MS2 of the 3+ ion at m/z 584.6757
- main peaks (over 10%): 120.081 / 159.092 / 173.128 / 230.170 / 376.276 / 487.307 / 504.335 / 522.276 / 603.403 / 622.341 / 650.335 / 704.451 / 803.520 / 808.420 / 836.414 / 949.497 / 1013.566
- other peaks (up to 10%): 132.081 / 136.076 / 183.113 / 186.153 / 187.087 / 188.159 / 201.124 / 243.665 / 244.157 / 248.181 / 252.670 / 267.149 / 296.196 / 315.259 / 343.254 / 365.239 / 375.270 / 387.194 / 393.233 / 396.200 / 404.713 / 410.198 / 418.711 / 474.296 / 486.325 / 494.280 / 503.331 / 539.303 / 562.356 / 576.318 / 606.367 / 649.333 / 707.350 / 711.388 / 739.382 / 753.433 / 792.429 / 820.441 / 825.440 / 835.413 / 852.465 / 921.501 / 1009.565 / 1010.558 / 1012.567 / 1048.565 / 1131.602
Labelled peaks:
m/z 376.28: y1
m/z 504.34: y2
m/z 252.67: y2²⁺
m/z 603.40: y3
m/z 704.45: y4
m/z 803.52: y5
m/z 393.23: b1
m/z 522.28: b2
m/z 650.34: b3
m/z 836.41: b4
m/z 949.50: b5
m/z 1048.57: b6
m/z 486.33: y2-H2O
m/z 487.31: y2-NH3
m/z 244.16: y2-NH3²⁺
m/z 1131.60: b7-H2O
m/z 365.24: a1
m/z 494.28: a2
m/z 622.34: a3
m/z 808.42: a4
m/z 921.50: a5
m/z 173.13: internal VT-CO
m/z 183.11: internal VT-H2O
m/z 201.12: internal VT
m/z 136.08: imm. Y
m/z 159.09: imm. W
m/z 230.17: tag ion
Possible identities:
- (+229.16)-YEQWIVTVQK(+229.16)	99%
Calculated mass: 1751.0024 Da | Error: +1.7 ppm | Intensity explained: 79% | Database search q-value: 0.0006 | From protein: Antiviral innate immune response receptor RIG-I (RIGI, O95786) | Location: 509-518 | Organism: Homo sapiens | Residues whose order the peaks leave open: none

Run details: The sample is from Homo sapiens. The peptides result from digestion with trypsin. The measurements used Q Exactive as the mass spectrometer and HCD for fragmentation.